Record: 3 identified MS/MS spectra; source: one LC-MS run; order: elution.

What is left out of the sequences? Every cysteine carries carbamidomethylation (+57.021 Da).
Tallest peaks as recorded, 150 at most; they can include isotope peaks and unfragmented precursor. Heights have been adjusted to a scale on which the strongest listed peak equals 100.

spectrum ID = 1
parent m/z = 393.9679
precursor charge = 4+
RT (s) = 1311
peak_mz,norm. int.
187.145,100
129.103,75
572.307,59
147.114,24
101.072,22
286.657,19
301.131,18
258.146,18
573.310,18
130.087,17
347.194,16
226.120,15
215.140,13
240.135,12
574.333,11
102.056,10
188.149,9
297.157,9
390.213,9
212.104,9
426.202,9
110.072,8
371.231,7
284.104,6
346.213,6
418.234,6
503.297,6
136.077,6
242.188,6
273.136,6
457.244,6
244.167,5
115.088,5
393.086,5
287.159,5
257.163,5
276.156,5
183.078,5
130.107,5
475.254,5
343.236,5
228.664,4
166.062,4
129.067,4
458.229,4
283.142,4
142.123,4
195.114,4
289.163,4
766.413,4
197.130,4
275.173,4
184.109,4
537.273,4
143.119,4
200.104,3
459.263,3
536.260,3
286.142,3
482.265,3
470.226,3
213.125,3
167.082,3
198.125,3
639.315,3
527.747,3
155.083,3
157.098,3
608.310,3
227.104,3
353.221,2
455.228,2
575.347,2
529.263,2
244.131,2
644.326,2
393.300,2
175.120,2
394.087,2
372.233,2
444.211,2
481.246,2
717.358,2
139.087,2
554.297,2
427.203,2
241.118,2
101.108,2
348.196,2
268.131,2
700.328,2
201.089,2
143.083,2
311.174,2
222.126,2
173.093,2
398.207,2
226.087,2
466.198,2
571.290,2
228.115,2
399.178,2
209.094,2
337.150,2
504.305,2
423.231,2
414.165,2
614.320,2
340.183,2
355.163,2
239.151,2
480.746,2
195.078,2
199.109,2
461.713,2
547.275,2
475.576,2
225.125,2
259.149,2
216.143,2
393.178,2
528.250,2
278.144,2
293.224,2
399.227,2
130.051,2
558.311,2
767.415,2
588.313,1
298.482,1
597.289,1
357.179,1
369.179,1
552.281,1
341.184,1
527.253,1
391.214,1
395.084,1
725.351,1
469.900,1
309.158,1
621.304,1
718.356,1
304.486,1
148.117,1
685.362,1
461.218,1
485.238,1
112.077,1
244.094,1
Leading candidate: LKELQDKENQAQK isolated at M+1
Chance of being right: 0.90
Theoretical neutral mass: 1570.8315 Da | From protein: Mitochondrial 37S ribosomal protein PET123 (CAALFM_C600550WA, Q59NG6) | Location: 189-201 | Order not shown by the fragments: L1-K2, L4-Q5, N9-Q10
Matched peaks:
147.114 → y1
275.173 → y2
346.213 → y3
588.313 → y5
717.358 → y6
423.231 → y7²⁺
480.746 → y8²⁺
242.188 → b2
371.231 → b3
129.103 → y1-H2O
130.087 → y1-NH3
257.163 → y2-H2O
258.146 → y2-NH3
457.244 → y4-NH3
571.290 → y5-NH3
700.328 → y6-NH3
536.260 → y9-NH3²⁺
353.221 → b3-H2O
343.236 → a3
101.072 → imm Q
101.108 → imm K
102.056 → imm E
130.107 → y1-H2O iso1
148.117 → y1 iso1
259.149 → y2-NH3 iso1
372.233 → b3 iso1
481.246 → y8²⁺ iso1
718.356 → y6 iso1

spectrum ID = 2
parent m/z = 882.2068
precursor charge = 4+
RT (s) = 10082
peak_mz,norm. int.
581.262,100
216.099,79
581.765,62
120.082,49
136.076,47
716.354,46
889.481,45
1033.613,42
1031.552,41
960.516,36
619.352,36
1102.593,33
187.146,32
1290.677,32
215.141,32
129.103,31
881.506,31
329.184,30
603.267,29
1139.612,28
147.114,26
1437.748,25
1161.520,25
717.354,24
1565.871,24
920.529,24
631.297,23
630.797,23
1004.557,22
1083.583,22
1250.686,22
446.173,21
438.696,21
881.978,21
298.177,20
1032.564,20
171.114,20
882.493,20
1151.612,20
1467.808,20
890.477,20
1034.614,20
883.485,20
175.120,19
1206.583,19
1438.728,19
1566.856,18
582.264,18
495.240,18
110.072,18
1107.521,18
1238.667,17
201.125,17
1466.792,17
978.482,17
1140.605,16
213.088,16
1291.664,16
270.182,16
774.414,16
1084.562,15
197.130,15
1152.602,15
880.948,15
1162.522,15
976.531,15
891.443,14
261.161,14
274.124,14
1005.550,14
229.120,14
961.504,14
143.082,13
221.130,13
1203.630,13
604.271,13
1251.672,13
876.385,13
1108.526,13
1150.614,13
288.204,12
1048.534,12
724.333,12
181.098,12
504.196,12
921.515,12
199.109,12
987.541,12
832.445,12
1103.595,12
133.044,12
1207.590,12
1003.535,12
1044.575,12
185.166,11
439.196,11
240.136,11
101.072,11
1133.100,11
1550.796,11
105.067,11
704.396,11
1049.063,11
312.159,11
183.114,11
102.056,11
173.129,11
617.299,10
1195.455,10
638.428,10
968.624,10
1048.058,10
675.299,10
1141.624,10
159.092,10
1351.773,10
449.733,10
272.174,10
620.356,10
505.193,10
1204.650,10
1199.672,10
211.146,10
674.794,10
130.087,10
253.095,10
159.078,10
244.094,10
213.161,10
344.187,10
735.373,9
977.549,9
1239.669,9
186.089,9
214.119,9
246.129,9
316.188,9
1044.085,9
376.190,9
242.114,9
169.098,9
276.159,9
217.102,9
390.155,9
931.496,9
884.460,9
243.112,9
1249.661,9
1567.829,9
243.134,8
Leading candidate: DHHNVICLGDVVASGANSIVDLVYTQKPVFEK isolated at M+1
Chance of being right: 0.99
Theoretical neutral mass: 3523.7770 Da | Order not shown by the fragments: D1-H2, G9-D10, G15-I19, Y24-K27, P28-F30
Matched peaks:
147.114 → y1
276.159 → y2
619.352 → y5
1139.612 → y9
1238.667 → y10
1351.773 → y11
1466.792 → y12
1565.871 → y13
1004.557 → y18²⁺
1048.058 → y19²⁺
1083.583 → y20²⁺
1133.100 → y21²⁺
253.095 → b2
390.155 → b3
504.196 → b4
603.267 → b5
716.354 → b6
876.385 → b7
438.696 → b7²⁺
495.240 → b8²⁺
1161.520 → b10
581.262 → b10²⁺
630.797 → b11²⁺
129.103 → y1-H2O
130.087 → y1-NH3
244.094 → b4-NH3²⁺
216.099 → int ASG
243.112 → int GAN
270.182 → int VVA
376.190 → int VFE
446.173 → int CLGD
101.072 → imm Q
102.056 → imm E
110.072 → imm H
120.082 → imm F
133.044 → imm C(cam)
136.076 → imm Y
217.102 → int ASG iso1
439.196 → b7²⁺ iso1
581.765 → b10²⁺ iso1
582.264 → b10²⁺ iso2
604.271 → b5 iso1
620.356 → y5 iso1
631.297 → b11²⁺ iso1
717.354 → b6 iso1
1140.605 → y9 iso1
1162.522 → b10 iso1
1239.669 → y10 iso1

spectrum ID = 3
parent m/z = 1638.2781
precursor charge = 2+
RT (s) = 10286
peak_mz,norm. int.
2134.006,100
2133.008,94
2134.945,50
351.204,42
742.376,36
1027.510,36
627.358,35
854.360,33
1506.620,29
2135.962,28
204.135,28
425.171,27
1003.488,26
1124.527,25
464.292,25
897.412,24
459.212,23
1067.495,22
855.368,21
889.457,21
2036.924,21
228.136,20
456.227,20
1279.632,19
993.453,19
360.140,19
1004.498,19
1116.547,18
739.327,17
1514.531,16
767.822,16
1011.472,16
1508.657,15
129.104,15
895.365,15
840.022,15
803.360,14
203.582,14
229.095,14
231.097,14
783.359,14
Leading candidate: VTEELNNNLNPPDDSLNDYLNFDYLFGK isolated at M+2
Chance of being right: 0.85
Alternative assignments: other [0.15]
Theoretical neutral mass: 3272.5150 Da | From protein: Meiotic sister chromatid recombination protein 1 (CAALFM_CR09140CA, A0A1D8PTW2) | Location: 68-95 | Order not shown by the fragments: V1-E4, L5-L9, P11-D18, Y19-L20, G27-K28
Matched peaks:
204.135 → y2
351.204 → y3
464.292 → y4
627.358 → y5
742.376 → y6
889.457 → y7
1003.488 → y8
1279.632 → y10
2133.008 → y18
459.212 → b4
1027.510 → b9
129.104 → y1-H2O
783.359 → b7-NH3
897.412 → b8-NH3
1124.527 → b10-NH3
228.136 → int LN
229.095 → int NN
231.097 → int TE
360.140 → int TEE
425.171 → int PPDD
1004.498 → y8 iso1
2134.006 → y18 iso1

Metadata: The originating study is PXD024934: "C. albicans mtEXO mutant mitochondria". Sample organism: Candida albicans. The study examines how loss of the main mitochondrial RNA-degrading complex (mtEXO) changes the mitochondrial proteome of Candida albicans. Proteins from mitochondria isolated from mutant and control strains were compared by LC-MS/MS. Recorded for this sample: material: isolated mitochondria; extract: FASP trypsin digest. The protease here was trypsin. Run on LTQ Orbitrap Elite, fragmented with HCD.